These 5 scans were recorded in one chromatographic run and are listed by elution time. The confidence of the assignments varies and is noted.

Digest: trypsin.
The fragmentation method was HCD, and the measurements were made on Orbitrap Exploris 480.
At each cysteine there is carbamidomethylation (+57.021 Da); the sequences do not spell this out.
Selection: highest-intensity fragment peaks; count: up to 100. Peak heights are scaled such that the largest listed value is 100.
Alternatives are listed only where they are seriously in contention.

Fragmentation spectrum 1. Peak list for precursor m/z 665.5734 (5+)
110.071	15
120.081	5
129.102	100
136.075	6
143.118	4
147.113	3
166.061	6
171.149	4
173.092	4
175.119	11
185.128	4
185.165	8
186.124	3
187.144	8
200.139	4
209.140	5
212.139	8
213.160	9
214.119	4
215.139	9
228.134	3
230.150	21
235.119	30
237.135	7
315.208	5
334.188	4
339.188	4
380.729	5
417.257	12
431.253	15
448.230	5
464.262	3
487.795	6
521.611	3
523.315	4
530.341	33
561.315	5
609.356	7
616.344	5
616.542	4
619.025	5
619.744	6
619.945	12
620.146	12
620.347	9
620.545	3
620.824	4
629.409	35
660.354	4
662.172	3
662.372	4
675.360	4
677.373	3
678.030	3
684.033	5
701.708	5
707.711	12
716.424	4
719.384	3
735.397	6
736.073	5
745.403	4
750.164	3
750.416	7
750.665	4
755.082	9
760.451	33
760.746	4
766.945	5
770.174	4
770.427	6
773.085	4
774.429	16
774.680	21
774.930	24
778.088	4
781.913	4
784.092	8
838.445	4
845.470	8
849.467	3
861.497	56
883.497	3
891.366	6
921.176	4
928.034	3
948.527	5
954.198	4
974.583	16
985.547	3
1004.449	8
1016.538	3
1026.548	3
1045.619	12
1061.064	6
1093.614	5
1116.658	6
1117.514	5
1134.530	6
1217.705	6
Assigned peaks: 861.497 = y7; 629.409 = y5; 760.451 = y6; 530.341 = y4; 235.119 = internal PH; 230.150 = b2; 974.583 = y8; 431.253 = y7²⁺; 110.071 = imm H; 620.146 = y29⁵⁺ 2nd isotope; 619.945 = y29⁵⁺ isotope; 417.257 = y3; 1045.619 = y9; 175.119 = y1; 755.082 = y21³⁺; 620.347 = y29⁵⁺ 3rd isotope; 215.139 = internal TI; 213.160 = internal VL; 845.470 = y24³⁺; 784.092 = b23³⁺; 212.139 = b2-H2O; 187.144 = internal TI-CO; 185.165 = internal VL-CO; 237.135 = internal HV; 609.356 = y11²⁺; 1116.658 = y10; 1217.705 = y11; 735.397 = b14²⁺; 487.795 = y8²⁺; 619.744 = y29⁵⁺; 766.945 = y14²⁺; 948.527 = b9; 315.208 = y5²⁺; 209.140 = internal HV-CO; 380.729 = y6²⁺; 736.073 = y20³⁺; 561.315 = internal PHVNI; 448.230 = internal PHVN; 619.025 = y17³⁺; 200.139 = internal NI-CO; 334.188 = internal PHV; 921.176 = y26³⁺; 954.198 = y27³⁺; 185.128 = internal AI; 214.119 = internal VN; 339.188 = b6²⁺; 662.372 = parent-NH3⁵⁺ isotope; 716.424 = y13²⁺; 173.092 = internal TA; 523.315 = y9²⁺; 186.124 = internal GK; 662.172 = parent-NH3⁵⁺; 464.262 = b4; 228.134 = internal NI; 677.373 = b6; 985.547 = y18²⁺; 928.034 = y17²⁺
Proposed peptides:
  TKPHVNIGTIGHVDHGKTTLTAAITMVLNKR, probability 0.98
Modified residues: none
Error: +0.3 ppm

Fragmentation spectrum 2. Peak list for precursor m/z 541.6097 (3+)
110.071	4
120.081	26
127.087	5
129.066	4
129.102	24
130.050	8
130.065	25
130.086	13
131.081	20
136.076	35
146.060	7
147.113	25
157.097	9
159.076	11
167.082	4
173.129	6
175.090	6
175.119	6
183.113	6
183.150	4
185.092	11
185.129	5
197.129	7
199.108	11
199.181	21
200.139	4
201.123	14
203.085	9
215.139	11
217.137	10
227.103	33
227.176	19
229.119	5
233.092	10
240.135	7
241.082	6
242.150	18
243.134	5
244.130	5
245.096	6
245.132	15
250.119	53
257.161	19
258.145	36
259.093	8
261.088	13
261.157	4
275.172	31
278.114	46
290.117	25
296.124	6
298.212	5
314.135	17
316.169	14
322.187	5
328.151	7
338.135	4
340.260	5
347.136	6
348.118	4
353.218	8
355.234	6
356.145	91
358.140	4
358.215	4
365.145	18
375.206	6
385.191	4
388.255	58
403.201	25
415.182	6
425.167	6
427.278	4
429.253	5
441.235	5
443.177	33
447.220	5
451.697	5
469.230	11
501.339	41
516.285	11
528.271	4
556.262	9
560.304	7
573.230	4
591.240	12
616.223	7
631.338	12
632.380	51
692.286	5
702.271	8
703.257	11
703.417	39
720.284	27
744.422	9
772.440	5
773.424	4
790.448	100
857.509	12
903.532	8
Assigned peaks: 790.448 = y7; 356.145 = internal PEE; 388.255 = y3; 250.119 = a2; 632.380 = y5; 278.114 = b2; 501.339 = y4; 703.417 = y6; 258.145 = y2-NH3; 136.076 = imm Y; 227.103 = internal PE; 443.177 = internal SPEE; 275.172 = y2; 720.284 = b6; 147.113 = y1; 403.201 = internal ISAM; 290.117 = internal SAM; 129.102 = y1-H2O; 199.181 = internal IL-CO; 131.081 = internal SA-CO; 227.176 = internal IL; 257.161 = y2-H2O; 365.145 = b3; 242.150 = internal LQ; 314.135 = internal SPE; 245.132 = internal MI; 316.169 = internal AMI; 201.123 = internal IS; 261.088 = b2-NH3; 130.086 = y1-NH3; 591.240 = b5; 703.257 = b6-NH3; 199.108 = internal PE-CO; 215.139 = internal EI-CO; 185.092 = internal SP; 469.230 = internal PEEI; 159.076 = internal SA; 217.137 = internal MI-CO; 556.262 = internal PEEIS; 157.097 = internal SP-CO; 203.085 = internal AM; 259.093 = internal EE; 903.532 = y8; 702.271 = b6-H2O; 241.082 = internal EE-H2O; 183.113 = internal IS-H2O; 296.124 = internal SPE-H2O; 355.234 = internal ILQ; 173.129 = internal IS-CO; 347.136 = b3-H2O; 175.090 = internal AM-CO; 772.440 = y7-H2O; 243.134 = internal EI; 692.286 = a6; 429.253 = internal AMIL; 773.424 = y7-NH3; 573.230 = b5-H2O; 348.118 = b3-NH3; 338.135 = internal PEE-H2O; 358.215 = internal MIL; 167.082 = internal SP-H2O
Proposed peptides:
  NYSPEEISAMILQK, probability 0.99
Modified residues: none
Error: +3.1 ppm

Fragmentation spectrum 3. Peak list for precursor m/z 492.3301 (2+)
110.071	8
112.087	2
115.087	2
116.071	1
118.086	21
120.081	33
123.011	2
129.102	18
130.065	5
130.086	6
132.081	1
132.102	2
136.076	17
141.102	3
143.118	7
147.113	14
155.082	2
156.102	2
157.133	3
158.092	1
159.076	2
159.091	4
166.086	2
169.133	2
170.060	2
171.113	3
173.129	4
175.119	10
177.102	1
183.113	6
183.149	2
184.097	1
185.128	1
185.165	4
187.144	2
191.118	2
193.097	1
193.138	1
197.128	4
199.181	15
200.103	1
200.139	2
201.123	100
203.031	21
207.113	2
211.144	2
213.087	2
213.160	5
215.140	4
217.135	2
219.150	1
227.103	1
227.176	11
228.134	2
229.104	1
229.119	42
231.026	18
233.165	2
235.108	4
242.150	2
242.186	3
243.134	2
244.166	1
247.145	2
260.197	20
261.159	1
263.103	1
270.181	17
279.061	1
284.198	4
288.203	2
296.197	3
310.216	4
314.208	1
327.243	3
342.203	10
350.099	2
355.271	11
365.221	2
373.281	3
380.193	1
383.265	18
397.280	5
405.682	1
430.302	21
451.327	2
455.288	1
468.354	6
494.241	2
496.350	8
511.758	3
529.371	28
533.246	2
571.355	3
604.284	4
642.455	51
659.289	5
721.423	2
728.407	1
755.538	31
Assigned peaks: 201.123 = a2; 642.455 = y6; 229.119 = b2; 755.538 = y7; 529.371 = y5; 430.302 = y4; 260.197 = y2; 383.265 = internal ILVG; 129.102 = y1-H2O; 270.181 = internal LVG; 199.181 = internal LI-CO; 147.113 = y1; 355.271 = y3-H2O; 227.176 = internal LI; 342.203 = b3; 143.118 = internal GI-CO; 130.086 = y1-NH3; 213.160 = internal LV; 284.198 = internal GIL; 185.165 = internal LV-CO; 373.281 = y3; 242.186 = y2-H2O; 171.113 = internal GI; 314.208 = a3; 455.288 = b4
Proposed peptides:
  DLILVGILK, probability 0.98
Modified residues: none
Error: +3.0 ppm

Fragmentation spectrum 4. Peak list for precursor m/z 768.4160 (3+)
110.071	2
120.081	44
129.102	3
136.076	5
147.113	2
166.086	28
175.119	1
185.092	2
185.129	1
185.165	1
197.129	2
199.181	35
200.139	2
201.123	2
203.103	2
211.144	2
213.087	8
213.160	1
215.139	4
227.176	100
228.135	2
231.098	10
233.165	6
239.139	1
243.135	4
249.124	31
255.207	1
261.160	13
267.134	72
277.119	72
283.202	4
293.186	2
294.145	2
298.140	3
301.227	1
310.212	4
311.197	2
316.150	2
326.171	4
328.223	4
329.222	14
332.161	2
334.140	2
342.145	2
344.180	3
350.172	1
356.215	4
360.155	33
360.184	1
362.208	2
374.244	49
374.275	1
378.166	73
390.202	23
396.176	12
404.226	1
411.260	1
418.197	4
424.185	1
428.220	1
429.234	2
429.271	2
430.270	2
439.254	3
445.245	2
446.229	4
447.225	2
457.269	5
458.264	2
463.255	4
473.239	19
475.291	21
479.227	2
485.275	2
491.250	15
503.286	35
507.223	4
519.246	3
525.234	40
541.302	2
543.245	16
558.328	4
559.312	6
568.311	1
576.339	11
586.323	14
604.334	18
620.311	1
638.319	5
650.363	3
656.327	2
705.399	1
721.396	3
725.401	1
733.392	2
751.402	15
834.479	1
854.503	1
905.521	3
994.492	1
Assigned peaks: 120.081 = imm F; 650.363 = y6; 298.140 = b3-H2O; 721.396 = y7; 905.521 = y9; 316.150 = b3; 429.234 = b4; 834.479 = y8; 404.226 = y4; 175.119 = y1
Proposed peptides:
  DTVIIEPTSGNTGIALAFVSAAR, probability 0.45

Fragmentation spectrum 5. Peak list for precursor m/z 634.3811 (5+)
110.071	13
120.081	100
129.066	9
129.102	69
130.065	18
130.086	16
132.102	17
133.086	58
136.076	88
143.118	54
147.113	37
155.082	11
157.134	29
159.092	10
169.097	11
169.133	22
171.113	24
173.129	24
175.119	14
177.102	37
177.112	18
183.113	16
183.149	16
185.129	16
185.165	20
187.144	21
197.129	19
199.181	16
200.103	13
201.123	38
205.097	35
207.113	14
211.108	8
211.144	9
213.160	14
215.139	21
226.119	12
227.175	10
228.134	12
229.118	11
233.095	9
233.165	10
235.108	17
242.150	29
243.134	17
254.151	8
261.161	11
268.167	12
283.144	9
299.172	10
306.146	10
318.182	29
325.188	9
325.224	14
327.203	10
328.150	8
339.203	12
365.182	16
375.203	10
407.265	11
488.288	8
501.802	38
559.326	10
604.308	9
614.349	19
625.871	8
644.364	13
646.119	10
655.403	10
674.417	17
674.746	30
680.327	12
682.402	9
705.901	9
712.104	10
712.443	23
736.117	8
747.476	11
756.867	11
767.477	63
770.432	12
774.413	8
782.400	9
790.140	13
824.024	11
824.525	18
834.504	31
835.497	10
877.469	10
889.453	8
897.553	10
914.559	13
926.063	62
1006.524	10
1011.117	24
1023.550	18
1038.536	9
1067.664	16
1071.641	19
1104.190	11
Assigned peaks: 120.081 = imm F; 136.076 = imm Y; 129.102 = y1-H2O; 767.477 = y14²⁺; 926.063 = y17²⁺; 177.102 = a2; 147.113 = y1; 205.097 = b2; 674.746 = y19³⁺ isotope; 318.182 = b3; 242.150 = internal LGA; 1011.117 = y19²⁺; 712.443 = y20³⁺ isotope; 824.525 = y15²⁺ isotope; 674.417 = y19³⁺; 130.086 = y1-NH3; 1067.664 = y20²⁺; 644.364 = y6; 790.140 = y22³⁺; 200.103 = internal GAA; 228.134 = internal GIG; 824.024 = y15²⁺; 375.203 = internal GIGF; 655.403 = y18³⁺; 299.172 = internal GAAV; 306.146 = internal AYA; 559.326 = b6; 712.104 = y20³⁺; 897.553 = y16²⁺; 488.288 = b5
Proposed peptides:
  GFLLGAAVAYALGIGFIPIRKPGKLPAETVK, probability 0.90
Modified residues: none
Error: +1.8 ppm